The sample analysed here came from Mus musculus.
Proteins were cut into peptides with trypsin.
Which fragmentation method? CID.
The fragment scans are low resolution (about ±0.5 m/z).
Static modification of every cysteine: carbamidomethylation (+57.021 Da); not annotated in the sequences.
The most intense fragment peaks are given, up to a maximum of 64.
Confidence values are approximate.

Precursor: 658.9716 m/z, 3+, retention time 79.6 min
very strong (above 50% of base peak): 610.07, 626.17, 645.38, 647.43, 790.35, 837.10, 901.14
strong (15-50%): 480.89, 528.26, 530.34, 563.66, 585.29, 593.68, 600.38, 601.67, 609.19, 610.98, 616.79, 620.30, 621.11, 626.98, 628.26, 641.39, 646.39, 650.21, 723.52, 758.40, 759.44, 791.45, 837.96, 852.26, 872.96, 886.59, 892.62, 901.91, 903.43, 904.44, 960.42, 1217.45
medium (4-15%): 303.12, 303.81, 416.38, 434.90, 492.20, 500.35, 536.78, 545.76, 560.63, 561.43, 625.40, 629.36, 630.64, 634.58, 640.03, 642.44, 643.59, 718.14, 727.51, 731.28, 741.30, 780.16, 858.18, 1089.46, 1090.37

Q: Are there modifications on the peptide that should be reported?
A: Yes, record phosphorylation on S4.

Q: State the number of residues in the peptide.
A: A total of 17 residues.

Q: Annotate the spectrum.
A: {"303.12": "y2", "416.38": "y3", "480.89": "b9^2", "492.20": "b5-98", "530.34": "y4", "593.68": "y10^2", "600.38": "b11-18^2", "616.79": "b12-98^2", "626.17": "parent-98^3", "645.38": "y5", "646.39": "y5 isotope", "723.52": "b13^2", "758.40": "y6", "790.35": "b7", "791.45": "b7 isotope", "837.10": "b15^2", "852.26": "b16-98^2", "886.59": "y7", "901.14": "b16^2", "903.43": "b8", "904.44": "b8 isotope", "960.42": "b9", "1089.46": "b10", "1217.45": "b11"}

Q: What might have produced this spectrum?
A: {"HADS(+79.97)VAELGEQIDNLQR": "99%"}

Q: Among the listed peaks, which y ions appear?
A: y2, y3, y4, y5, y6, y7 and y10.

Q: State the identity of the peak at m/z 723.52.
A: Identity of m/z 723.52: b13^2 - the first 13 residues (HADSVAELGEQID), charge 2+.

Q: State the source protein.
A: Myosin-2 (Myh2, G3UW82), residues 1203 to 1219 (other genes whose proteins hold it: 5).

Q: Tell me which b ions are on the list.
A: b7, b8, b9, b10, b11, b13, b15 and b16.